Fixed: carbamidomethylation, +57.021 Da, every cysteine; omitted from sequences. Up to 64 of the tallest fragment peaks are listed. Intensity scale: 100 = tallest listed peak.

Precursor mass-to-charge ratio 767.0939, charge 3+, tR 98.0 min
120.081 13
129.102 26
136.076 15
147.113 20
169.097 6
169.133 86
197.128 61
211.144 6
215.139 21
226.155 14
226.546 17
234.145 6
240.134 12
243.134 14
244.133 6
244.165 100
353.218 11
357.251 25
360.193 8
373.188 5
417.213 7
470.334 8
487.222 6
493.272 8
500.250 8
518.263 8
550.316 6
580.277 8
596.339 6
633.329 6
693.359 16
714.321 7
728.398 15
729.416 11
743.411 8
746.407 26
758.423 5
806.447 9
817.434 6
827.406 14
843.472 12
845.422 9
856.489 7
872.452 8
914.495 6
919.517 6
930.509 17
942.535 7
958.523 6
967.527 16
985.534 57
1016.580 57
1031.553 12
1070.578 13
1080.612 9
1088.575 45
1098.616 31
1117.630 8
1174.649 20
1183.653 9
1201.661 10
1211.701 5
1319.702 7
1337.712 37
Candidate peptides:
  ELFDKIPAAILGTSNCVLLPK [50%]
  ELFDKIPAAILGTSNCVLIPK [50%]
These differ only by I and L, which have the same mass.
Measured neutral mass: 2298.260 Da
Peak identities (first sequence):
120.081 → imm(F)
129.102 → y1-H2O+
147.113 → y1+
169.097 → int(PA)
211.144 → int(IP)
215.139 → a2+
226.155 → y2-H2O+
240.134 → int(PAA)
243.134 → b2+
244.165 → y2+
353.218 → int(IPAA)
357.251 → y3+
373.188 → int(CVL)
470.334 → y4+
487.222 → b4-H2O+
493.272 → b9++
633.329 → b5+
728.398 → b6-H2O+
746.407 → b6+
914.495 → b8+
930.509 → y8+
967.527 → b9-H2O+
985.534 → b9+
1031.553 → y9+
1080.612 → b10-H2O+
1088.575 → y10+
1098.616 → b10+
1183.653 → y11-H2O+
1201.661 → y11+
1211.701 → b11+

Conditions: Organism: Fervidobacterium pennivorans DSM 9078. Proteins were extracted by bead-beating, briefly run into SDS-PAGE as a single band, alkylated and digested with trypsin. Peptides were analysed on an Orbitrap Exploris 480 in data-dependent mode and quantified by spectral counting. Conditions of this sample: strain: DSM 9078; genome: CP003260. Digestion protease: trypsin. What were the spectra measured on? Orbitrap Exploris 480.